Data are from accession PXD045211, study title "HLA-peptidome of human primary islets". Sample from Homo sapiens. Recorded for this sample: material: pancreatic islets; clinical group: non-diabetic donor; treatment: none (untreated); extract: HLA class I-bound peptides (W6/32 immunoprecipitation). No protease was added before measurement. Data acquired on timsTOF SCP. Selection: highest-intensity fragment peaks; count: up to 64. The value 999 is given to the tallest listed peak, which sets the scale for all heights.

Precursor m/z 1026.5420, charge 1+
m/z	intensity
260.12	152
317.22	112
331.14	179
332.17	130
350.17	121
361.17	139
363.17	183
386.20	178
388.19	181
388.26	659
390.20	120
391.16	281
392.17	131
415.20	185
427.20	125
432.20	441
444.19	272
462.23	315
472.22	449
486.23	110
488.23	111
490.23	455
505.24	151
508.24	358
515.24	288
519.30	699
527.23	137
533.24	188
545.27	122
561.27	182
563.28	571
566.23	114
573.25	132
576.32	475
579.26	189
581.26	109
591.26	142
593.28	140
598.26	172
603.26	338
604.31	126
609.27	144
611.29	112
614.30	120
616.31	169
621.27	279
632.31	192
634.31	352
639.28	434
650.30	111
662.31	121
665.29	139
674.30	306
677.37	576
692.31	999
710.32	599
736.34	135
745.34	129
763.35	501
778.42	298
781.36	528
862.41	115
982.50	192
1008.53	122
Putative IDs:
- TFTTGMAAVK (near certain, 99%)
Modifications: none
Calculated mass: 1025.5216 Da
Share of listed intensity explained: 48%
Protein: Unconventional myosin-XVIIIa (MYO18A, Q92614)
Taxon: Homo sapiens
Stretches of unproven order: T1-F2, V9-K10
Assigned peaks:
260.12	152	n/a
317.22	112	y3
331.14	179	internal GMAA
332.17	130	n/a
350.17	121	b3
361.17	139	n/a
363.17	183	n/a
386.20	178	n/a
388.19	181	n/a
388.26	659	y4
390.20	120	n/a
391.16	281	internal TTGM
392.17	131	internal TTGM isotope
415.20	185	n/a
427.20	125	n/a
432.20	441	n/a
444.19	272	n/a
462.23	315	n/a
472.22	449	n/a
486.23	110	n/a
488.23	111	n/a
490.23	455	b5-H2O
505.24	151	n/a
508.24	358	b5
515.24	288	n/a
519.30	699	y5
527.23	137	n/a
533.24	188	n/a
545.27	122	n/a
561.27	182	n/a
563.28	571	n/a
566.23	114	n/a
573.25	132	n/a
576.32	475	y6
579.26	189	n/a
581.26	109	n/a
591.26	142	n/a
593.28	140	n/a
598.26	172	n/a
603.26	338	n/a
604.31	126	n/a
609.27	144	n/a
611.29	112	a6
614.30	120	n/a
616.31	169	n/a
621.27	279	b6-H2O
632.31	192	n/a
634.31	352	n/a
639.28	434	b6
650.30	111	n/a
662.31	121	n/a
665.29	139	n/a
674.30	306	n/a
677.37	576	y7
692.31	999	b7-H2O
710.32	599	b7
736.34	135	n/a
745.34	129	n/a
763.35	501	b8-H2O
778.42	298	y8
781.36	528	b8
862.41	115	n/a
982.50	192	n/a
1008.53	122	parent-H2O